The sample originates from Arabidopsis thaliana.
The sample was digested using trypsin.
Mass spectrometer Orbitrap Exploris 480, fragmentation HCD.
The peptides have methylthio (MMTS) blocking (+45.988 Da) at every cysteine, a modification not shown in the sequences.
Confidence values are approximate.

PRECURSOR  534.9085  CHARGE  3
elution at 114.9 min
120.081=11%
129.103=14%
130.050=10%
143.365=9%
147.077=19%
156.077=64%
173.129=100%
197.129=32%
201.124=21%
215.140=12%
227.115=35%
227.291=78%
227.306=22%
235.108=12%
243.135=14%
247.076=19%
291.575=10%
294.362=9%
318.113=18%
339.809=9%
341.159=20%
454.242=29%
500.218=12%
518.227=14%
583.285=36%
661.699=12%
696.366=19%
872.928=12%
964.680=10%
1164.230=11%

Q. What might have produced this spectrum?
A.
1. SLMDAMEELELNAH [0.99]

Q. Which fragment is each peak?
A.
- 156.077: y1
- 227.115: y2
- 341.159: y3
- 454.242: y4
- 583.285: y5
- 696.366: y6
- 201.124: b2
- 518.227: b5
- 500.218: b5-H2O
- 173.129: a2
- 215.140: int EL-CO
- 243.135: int EL
- 247.076: int MD
- 318.113: int MDA

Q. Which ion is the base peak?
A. That's a2 at m/z 173.129, in other words the first 2 residues (SL), charge 1+, minus CO.

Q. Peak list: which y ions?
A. y1, y2, y3, y4, y5 and y6.